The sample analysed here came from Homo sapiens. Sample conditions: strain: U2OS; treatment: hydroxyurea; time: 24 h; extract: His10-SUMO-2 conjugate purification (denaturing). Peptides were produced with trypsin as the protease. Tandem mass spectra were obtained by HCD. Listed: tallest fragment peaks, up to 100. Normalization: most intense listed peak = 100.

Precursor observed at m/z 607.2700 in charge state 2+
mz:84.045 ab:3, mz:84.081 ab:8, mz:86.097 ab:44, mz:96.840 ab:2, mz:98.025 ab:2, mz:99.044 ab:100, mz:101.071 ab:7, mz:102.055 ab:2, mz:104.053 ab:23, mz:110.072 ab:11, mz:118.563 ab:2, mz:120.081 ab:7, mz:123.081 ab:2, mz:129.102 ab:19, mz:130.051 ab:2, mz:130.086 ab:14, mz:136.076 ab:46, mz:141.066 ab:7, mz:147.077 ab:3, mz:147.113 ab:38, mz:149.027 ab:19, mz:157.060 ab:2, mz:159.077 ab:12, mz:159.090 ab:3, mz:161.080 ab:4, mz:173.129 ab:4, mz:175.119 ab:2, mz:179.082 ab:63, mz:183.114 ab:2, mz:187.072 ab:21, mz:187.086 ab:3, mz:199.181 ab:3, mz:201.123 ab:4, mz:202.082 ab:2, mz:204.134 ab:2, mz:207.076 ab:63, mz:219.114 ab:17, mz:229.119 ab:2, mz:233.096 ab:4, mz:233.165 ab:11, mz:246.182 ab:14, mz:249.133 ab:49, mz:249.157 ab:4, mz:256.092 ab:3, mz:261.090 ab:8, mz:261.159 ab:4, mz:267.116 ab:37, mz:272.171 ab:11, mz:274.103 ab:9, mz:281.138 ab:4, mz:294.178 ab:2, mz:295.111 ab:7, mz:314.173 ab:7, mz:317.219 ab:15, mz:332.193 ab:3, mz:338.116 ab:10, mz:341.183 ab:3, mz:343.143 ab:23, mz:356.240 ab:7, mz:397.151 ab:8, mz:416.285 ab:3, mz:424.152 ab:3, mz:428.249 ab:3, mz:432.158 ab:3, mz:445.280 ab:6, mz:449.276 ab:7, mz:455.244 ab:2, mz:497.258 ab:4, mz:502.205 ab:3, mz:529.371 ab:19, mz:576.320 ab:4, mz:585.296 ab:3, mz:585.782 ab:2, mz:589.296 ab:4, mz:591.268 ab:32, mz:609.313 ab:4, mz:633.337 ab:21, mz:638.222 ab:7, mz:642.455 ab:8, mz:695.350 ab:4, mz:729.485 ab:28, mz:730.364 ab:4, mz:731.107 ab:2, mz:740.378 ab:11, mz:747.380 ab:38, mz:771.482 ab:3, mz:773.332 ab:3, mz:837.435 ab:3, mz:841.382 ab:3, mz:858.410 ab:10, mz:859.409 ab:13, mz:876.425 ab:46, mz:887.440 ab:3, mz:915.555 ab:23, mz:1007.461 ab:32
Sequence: [Carbamyl]-YMENGMQAVK (confidence 99%)
Mods: carbamylation on the N-terminus; Elemental formula: C50H80N14O17S2; Calculated mass: 1212.5267 Da; Intensity explained: 44%; Backbone bonds with an ion: 9 of 9; Neutral mass: 1212.525 Da
Peak labels:
  84.05 immonium E-18
  84.08 immonium K-17
  101.07 immonium Q
  102.06 immonium E
  104.05 immonium M
  129.10 y1-18
  130.09 y1-17
  136.08 immonium Y
  147.11 y1
  179.08 a1
  207.08 b1
  246.18 y2
  317.22 y3
  338.12 b2
  428.25 y4-17
  432.16 internal MENG
  445.28 y4
  576.32 y5
  633.34 y6
  638.22 b5
  730.36 y7-17
  747.38 y7
  858.41 y8-18
  859.41 y8-17
  876.43 y8
  1007.46 y9